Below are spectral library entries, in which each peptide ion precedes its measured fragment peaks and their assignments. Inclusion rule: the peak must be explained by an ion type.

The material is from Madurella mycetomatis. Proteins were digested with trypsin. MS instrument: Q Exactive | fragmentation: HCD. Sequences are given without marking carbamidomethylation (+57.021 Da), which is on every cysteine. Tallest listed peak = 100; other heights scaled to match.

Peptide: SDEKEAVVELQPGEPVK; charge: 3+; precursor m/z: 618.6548
(147.113, 28) (y1), (246.181, 9) (y2),
(284.124, 33) (internal PGE), (343.234, 64) (y3),
(381.176, 12) (internal PGEP), (428.251, 7) (internal KEAV),
(454.264, 7) (y4-H2O), (480.245, 33) (internal PGEPV),
(529.297, 13) (y5), (571.235, 10) (b5-H2O),
(589.247, 12) (b5), (626.350, 100) (y6),
(660.280, 21) (b6), (731.357, 8) (a7),
(736.398, 9) (y7-H2O), (737.383, 21) (y7-NH3),
(741.335, 8) (b7-H2O), (759.350, 41) (b7),
(858.419, 14) (b8), (987.461, 12) (b9)
Confidence in the match: confident, 99%

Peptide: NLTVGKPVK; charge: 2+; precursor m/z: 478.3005
(147.113, 36) (y1), (200.139, 100) (a2),
(211.108, 9) (b2-NH3), (228.135, 22) (b2),
(246.181, 10) (y2), (285.192, 5) (internal VGK),
(311.171, 21) (b3-H2O), (325.223, 10) (y3-H2O),
(329.183, 5) (b3), (343.234, 88) (y3),
(382.245, 9) (internal VGKP), (453.321, 4) (y4-H2O),
(471.330, 8) (y4), (528.351, 32) (y5),
(627.419, 29) (y6), (728.468, 46) (y7)
Confidence in the match: confident, 99%

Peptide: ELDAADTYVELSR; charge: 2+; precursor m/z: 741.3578
(143.081, 15) (internal AA), (159.076, 8) (internal DA-CO),
(175.119, 37) (y1), (187.071, 27) (internal DA),
(201.123, 11) (internal LS), (215.139, 100) (a2),
(225.123, 56) (b2-H2O), (229.118, 14) (internal LD),
(243.133, 18) (b2), (245.123, 18) (y2-NH3),
(258.109, 13) (internal DAA), (262.150, 16) (y2),
(340.151, 75) (b3-H2O), (358.209, 15) (y3-NH3),
(375.236, 38) (y3), (411.186, 24) (b4-H2O),
(504.276, 34) (y4), (603.347, 33) (y5),
(766.416, 49) (y6), (867.458, 99) (y7),
(964.469, 18) (y8-H2O), (982.483, 88) (y8),
(1053.520, 76) (y9), (1124.554, 53) (y10),
(1239.586, 59) (y11)
Confidence in the match: confident, 99%

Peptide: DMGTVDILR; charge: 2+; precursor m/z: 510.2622
(141.065, 6) (internal GT-H2O), (158.092, 6) (y1-NH3),
(159.076, 11) (internal GT), (173.128, 6) (internal TV-CO),
(175.119, 41) (y1), (183.113, 8) (internal TV-H2O),
(199.180, 6) (internal IL-CO), (201.124, 29) (internal TV),
(219.080, 64) (a2), (227.175, 4) (internal IL),
(229.119, 9) (internal DI), (247.074, 17) (b2),
(271.175, 11) (y2-NH3), (288.202, 6) (y2),
(316.152, 5) (internal TVD), (373.171, 13) (internal GTVD),
(401.286, 47) (y3), (499.285, 7) (y4-NH3),
(516.314, 33) (y4), (615.380, 31) (y5),
(716.430, 25) (y6), (755.444, 22) (y7-H2O),
(773.451, 100) (y7)
Confidence in the match: confident, 99%

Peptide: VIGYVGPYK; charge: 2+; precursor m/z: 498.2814
(143.117, 2) (internal IG-CO), (147.113, 19) (y1),
(155.081, 27) (internal GP), (171.113, 2) (internal IG),
(185.165, 98) (a2), (193.097, 14) (internal GY-CO),
(213.160, 16) (b2), (221.092, 14) (internal GY),
(233.128, 24) (internal PY-CO), (254.150, 4) (internal VGP),
(261.123, 14) (internal PY), (270.181, 4) (b3),
(292.166, 5) (y2-H2O), (310.176, 18) (y2),
(318.145, 15) (internal GPY), (320.160, 6) (internal GYV),
(334.176, 3) (internal IGY), (377.183, 4) (internal GYVG),
(389.218, 11) (y3-H2O), (407.228, 47) (y3),
(417.213, 2) (internal YVGP), (446.241, 9) (y4-H2O),
(464.250, 100) (y4), (563.318, 32) (y5),
(726.384, 9) (y6), (783.402, 71) (y7),
(896.484, 8) (y8)
Confidence in the match: confident, 99%

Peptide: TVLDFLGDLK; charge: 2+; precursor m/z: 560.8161
(147.113, 8) (y1), (173.128, 100) (a2),
(183.112, 3) (b2-H2O), (201.123, 25) (b2),
(229.118, 8) (internal LD), (233.164, 7) (internal FL-CO),
(235.107, 6) (internal DF-CO), (242.186, 2) (y2-H2O),
(260.196, 21) (y2), (261.159, 5) (internal FL),
(263.103, 9) (internal DF), (286.139, 11) (internal LGD),
(318.181, 2) (internal FLG), (375.222, 4) (y3),
(376.186, 15) (internal LDF), (399.223, 2) (internal LGDL),
(414.232, 2) (y4-H2O), (432.245, 15) (y4),
(489.272, 2) (internal LDFL), (545.329, 11) (y5),
(692.398, 14) (y6), (807.422, 13) (y7),
(920.508, 14) (y8)
Confidence in the match: confident, 99%